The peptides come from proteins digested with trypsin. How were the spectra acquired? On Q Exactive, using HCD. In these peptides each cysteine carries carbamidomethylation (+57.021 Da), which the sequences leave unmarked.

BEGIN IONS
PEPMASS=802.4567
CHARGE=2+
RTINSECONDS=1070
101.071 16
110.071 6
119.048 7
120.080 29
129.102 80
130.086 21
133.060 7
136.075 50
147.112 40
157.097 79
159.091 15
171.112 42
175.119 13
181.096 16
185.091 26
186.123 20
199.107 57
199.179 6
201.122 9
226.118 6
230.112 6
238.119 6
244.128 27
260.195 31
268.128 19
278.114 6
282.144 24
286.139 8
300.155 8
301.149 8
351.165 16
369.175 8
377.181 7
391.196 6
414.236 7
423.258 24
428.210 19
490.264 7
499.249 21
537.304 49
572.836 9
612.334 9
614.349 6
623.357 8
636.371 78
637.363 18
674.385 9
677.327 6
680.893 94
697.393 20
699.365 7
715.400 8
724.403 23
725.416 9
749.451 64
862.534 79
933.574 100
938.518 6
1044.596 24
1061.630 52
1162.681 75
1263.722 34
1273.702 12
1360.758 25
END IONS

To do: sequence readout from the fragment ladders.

Precursor m/z 802.4567 at 2+ works out to 1602.899 Da neutral mass.

From the C-terminus, the y series, with water plus one proton (19.018) as its origin:
y1 147.112: +128.094 = K
y2 260.195: +113.083 = L/I
y3 423.258: +163.063 = Y
y4 537.304: +114.046 = N
y5 636.371: +99.067 = V
y6 749.451: +113.080 = L/I
y7 862.534: +113.083 = L/I
y8 933.574: +71.040 = A
y9 1061.630: +128.056 = Q
y10 1162.681: +101.051 = T
y11 1263.722: +101.041 = T
Last y ion to MH+: 340.18 = an open gap

b series (read from the N-terminus; start 1.007, a proton):
b? 157.097: +156.090 = a gap that fits R, or G + V (order open)
b? 244.128: +87.031 = S

Joining the ladders at b 244.128 and y 1263.722: 97.06 = P

Putting the steps together: {156.090}SPTTQALLVNYLK. This is not a full sequence. L stands for leucine or isoleucine, which have the same mass.

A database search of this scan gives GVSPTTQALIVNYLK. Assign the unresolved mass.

The gap of 156.090 is GV, calculated 156.090.
Total: 1602.898 Da calculated, 1602.899 Da from the precursor.

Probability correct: 99%
Peak annotations: {"101.071": "imm Q", "129.102": "a2", "130.086": "y1-17", "136.075": "imm Y", "147.112": "y1", "157.097": "b2", "171.112": "int(PT-28)", "181.096": "int(PT-18)", "185.091": "int(SP)", "199.107": "int(PT)", "226.118": "b3-18", "230.112": "int(TQ)", "244.128": "b3", "260.195": "y2", "268.128": "int(SPT-18)", "278.114": "int(NY)", "282.144": "int(PTT-18)", "286.139": "int(SPT)", "300.155": "int(PTT)", "301.149": "int(TQA)", "377.181": "int(VNY)", "391.196": "int(NYL)", "414.236": "int(TQAL)", "423.258": "y3", "428.210": "int(PTTQ)", "490.264": "int(IVNY)", "499.249": "int(PTTQA)", "537.304": "y4", "572.836": "y10-18(2+)", "612.334": "int(PTTQAL)", "623.357": "y11-18(2+)", "636.371": "y5", "680.893": "y12(2+)", "715.400": "y13-18(2+)", "724.403": "y13(2+)", "749.451": "y6", "862.534": "y7", "933.574": "y8", "1044.596": "y9-17", "1061.630": "y9", "1162.681": "y10", "1263.722": "y11"}